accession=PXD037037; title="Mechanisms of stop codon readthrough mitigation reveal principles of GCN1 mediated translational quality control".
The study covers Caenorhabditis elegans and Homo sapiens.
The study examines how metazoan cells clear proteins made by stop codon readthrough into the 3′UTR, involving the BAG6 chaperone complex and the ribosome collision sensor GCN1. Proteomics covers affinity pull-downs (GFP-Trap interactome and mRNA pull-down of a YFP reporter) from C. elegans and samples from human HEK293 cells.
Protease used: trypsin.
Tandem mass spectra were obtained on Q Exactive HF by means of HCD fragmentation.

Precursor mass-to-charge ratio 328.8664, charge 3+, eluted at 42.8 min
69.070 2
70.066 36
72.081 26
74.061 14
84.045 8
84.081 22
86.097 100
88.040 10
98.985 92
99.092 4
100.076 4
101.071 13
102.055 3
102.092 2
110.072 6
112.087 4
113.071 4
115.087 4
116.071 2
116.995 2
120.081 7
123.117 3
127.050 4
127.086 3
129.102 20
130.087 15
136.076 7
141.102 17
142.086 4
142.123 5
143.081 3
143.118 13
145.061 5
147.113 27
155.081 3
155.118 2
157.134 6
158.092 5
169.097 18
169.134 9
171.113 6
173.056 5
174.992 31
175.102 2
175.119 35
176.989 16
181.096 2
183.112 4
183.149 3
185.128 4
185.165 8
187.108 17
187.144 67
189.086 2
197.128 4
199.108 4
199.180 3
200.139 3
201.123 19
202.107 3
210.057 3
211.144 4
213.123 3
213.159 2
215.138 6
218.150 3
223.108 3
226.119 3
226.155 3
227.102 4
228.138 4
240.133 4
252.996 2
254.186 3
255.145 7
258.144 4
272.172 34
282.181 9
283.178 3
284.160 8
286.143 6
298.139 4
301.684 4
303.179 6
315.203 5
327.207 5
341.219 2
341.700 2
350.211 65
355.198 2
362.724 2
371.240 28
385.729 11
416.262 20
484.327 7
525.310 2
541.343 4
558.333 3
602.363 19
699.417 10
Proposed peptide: TIAPK[Carboxymethyl]IQR, probability 75%; alternatively other, probability 25%
Measured neutral mass: 983.577 Da
Fragment ions: Imm-L/I = 86.097, a2 = 187.144, y5 2+ = 350.211, Imm-P = 70.066, y1 = 175.119, y3 = 416.262, y4 = 602.363, a1 = 74.061, Imm-Q = 101.071, y6 2+ = 385.729, y5 = 699.417, IAP internal = 282.181, Imm-Q-NH3 = 84.045, y2 = 303.179, b2 = 215.138, y1-NH3 = 158.092, b2-H2O = 197.128, y4 2+ = 301.684, Imm-R-NH3 = 112.087, y5-NH3 2+ = 341.700, APK[Carboxymethyl] internal = 355.198